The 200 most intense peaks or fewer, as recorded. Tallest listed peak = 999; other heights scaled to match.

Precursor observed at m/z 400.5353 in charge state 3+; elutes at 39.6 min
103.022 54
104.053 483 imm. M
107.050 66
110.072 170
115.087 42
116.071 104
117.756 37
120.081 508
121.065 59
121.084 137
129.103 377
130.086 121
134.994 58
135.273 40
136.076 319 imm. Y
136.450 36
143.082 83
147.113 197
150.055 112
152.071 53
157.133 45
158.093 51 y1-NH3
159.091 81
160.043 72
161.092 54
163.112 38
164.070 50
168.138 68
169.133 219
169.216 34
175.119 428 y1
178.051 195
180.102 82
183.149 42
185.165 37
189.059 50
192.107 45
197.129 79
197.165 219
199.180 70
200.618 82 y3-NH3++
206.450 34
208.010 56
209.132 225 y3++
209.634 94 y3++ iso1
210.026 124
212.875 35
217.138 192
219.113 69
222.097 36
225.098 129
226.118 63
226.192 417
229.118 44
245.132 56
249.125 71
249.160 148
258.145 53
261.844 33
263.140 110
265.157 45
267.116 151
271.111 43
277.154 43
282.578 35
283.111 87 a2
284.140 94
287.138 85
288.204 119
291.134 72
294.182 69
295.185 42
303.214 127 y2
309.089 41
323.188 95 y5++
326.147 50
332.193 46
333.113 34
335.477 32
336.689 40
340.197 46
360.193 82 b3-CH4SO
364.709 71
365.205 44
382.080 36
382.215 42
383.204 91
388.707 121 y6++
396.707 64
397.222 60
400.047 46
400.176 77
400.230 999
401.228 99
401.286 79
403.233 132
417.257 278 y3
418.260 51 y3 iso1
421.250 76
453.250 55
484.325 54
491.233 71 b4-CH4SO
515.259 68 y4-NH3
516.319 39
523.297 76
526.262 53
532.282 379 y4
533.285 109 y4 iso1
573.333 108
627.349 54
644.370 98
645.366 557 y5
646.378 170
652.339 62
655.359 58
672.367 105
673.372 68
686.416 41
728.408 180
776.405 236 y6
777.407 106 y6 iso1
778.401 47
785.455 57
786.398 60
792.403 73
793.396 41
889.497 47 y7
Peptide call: M(+15.99)YLMLDNKR (prob. 70%); else MYLM(+15.99)LDNKR (prob. 30%)
Too few site-determining ions to place the modification firmly.
Protein's organism: Homo sapiens | Precursor neutral mass: 1198.584 Da

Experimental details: The protein sample was treated with trypsin for digestion. Instrument and fragmentation method: Q Exactive, HCD.